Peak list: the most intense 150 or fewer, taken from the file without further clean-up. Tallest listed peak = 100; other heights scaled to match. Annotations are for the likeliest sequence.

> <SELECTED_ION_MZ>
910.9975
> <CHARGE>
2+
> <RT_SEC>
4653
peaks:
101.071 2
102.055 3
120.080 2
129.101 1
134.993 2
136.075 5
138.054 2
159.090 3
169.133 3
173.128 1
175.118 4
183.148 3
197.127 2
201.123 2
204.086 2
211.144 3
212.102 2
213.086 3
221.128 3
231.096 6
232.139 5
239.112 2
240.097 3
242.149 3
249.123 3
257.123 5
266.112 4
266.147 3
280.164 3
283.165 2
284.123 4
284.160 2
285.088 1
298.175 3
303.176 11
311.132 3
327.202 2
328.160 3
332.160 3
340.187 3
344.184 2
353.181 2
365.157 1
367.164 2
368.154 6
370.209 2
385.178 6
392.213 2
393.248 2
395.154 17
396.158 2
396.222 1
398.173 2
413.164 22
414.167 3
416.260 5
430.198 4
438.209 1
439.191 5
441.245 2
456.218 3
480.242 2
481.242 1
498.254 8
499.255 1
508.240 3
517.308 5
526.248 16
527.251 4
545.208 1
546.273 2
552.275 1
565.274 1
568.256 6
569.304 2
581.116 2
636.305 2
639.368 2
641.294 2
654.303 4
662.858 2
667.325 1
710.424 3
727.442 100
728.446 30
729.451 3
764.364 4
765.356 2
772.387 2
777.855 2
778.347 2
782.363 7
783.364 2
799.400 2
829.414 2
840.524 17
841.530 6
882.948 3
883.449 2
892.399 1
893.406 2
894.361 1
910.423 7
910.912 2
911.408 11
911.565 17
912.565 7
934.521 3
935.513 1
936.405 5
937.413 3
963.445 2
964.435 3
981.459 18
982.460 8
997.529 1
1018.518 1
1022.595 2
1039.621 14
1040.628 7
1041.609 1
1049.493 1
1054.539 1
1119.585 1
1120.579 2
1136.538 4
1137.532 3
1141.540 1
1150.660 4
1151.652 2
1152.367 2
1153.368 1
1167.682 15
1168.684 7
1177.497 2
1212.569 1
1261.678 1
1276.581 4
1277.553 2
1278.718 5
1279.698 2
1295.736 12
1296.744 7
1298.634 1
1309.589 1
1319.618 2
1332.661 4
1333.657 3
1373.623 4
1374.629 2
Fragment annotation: 175.12 = y(1) +R | 232.14 = y(2) +G | 303.18 = y(3) +A | 416.26 = y(4) +I | 517.31 = y(5) +T | 727.44 = y(7) +PL | 840.52 = y(8) +I | 1039.62 = y(10) +QA | 1167.68 = y(11) +Q | 1295.74 = y(12) +Q | 284.12 = b(3) +[Gln->pyro-Glu]-QAT | 413.16 = b(4) +E | 526.25 = b(5) +I | 654.30 = b(6) +Q | 782.36 = b(7) +Q | 981.46 = b(9) +QA | 1022.60 = y(10)-17 | 1150.66 = y(11)-17 | 1278.72 = y(12)-17 | 639.37 = y(12)-18^2+ | 266.11 = b(3)-18 | 395.15 = b(4)-18 | 508.24 = b(5)-18 | 963.45 = b(9)-18 | 964.44 = b(9)-17 | 498.25 = a(5) | 183.15 = int(IP-28) | 211.14 = int(IP) | 213.09 = int(TE-18) | 231.10 = int(TE) | 242.15 = int(IQ) | 257.12 = int(QQ) | 328.16 = int(QQA) | 370.21 = int(IQQ) | 385.18 = int(QQQ) | 441.25 = int(QQAI) | 456.22 = int(QQQA) | 101.07 = Imm-Q | 102.06 = Imm-E | 396.16 = b(4)-18 M+1 | 414.17 = b(4) M+1 | 499.26 = a(5) M+1 | 527.25 = b(5) M+1 | 728.45 = y(7) M+1 | 729.45 = y(7) M+2 | 783.36 = b(7) M+1 | 841.53 = y(8) M+1 | 982.46 = b(9) M+1 | 1040.63 = y(10) M+1 | 1168.68 = y(11) M+1 | 1296.74 = y(12) M+1
Top hit: [Gln->pyro-Glu]-QATEIQQQAIPLTIAGR (almost certain, 99%)
Calculated monoisotopic mass: 1819.9792 Da
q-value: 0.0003
Protein match: ATP-dependent RNA helicase, DEAD box family (VC_A0061, Q9KNA4)
Residues: 27-43
Precursor neutral mass: 1819.980 Da
Order not fixed by the main ion series: Q1-T3, Q8-A9, P11-L12

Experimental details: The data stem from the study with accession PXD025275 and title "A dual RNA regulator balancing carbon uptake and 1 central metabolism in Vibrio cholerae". The sample analysed here came from Vibrio cholerae O1 biovar El Tor str. N16961. Conditions of this sample: material: cell lysate immunoprecipitate; genotype: wild type with empty vector control; treatment: anti-FLAG pull-down; medium: LB; time: mid-log phase. Enzymatic digestion was performed using trypsin. Setup: Q Exactive Plus, HCD.